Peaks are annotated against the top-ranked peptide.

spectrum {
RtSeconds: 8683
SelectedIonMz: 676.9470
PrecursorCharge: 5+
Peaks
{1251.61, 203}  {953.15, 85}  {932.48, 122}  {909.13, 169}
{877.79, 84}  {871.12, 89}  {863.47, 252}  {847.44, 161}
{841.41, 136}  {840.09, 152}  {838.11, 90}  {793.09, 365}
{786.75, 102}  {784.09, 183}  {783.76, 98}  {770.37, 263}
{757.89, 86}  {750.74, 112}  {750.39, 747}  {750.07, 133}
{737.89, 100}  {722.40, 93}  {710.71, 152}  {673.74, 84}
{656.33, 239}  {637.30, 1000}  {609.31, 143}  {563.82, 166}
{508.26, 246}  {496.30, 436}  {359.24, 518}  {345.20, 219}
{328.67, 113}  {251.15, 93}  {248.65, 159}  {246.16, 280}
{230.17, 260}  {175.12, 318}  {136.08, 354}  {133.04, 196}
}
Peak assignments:
imm. C(cam) 133.04
imm. Y 136.08
y1+ 175.12
whole tag 230.17
y2+ 246.16
y4++ 248.65
HL internal 251.15
y5++ 328.67
b1+ 345.20
y3+ 359.24
y4+ 496.30
b2+ 508.26
a3+ 609.31
b3+ 637.30
y5+ 656.33
y16+++ 710.71
a4+ 722.40
b15+++ 750.07
b4+ 750.39
y6+ 770.37
y18+++ 786.75
b16+++ 793.09
y19+++ 840.09
y7+ 841.41
b17+++ 847.44
b5+ 863.47
b18+++ 871.12
y20+++ 877.79
b19+++ 909.13
b8+ 1251.61
Peptide matches: {"(tmt)-DYELLC(cam)LDGTRK(tmt)PVEEYANC(cam)HLAR": "almost certain, 99%"}
Modifications: a TMT 6/10/11-plex tag on the N-terminus, carbamidomethylation on C6, a TMT 6/10/11-plex tag on K12 and carbamidomethylation on C20; Molecular formula: C141[13C]8H236N38[15N]2O45S2; Calculated mass: 3379.7059 Da; Share of listed intensity explained: 87%; Bonds covered: 16 of 23; Protein: Serotransferrin (TF, P02787); Residues: 577-600; Observed mass: 3379.699 Da

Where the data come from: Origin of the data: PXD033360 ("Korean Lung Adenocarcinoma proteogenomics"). The sample originates from Homo sapiens. Cleavage enzyme: trypsin. Fragmentation: HCD; instrument: Q Exactive.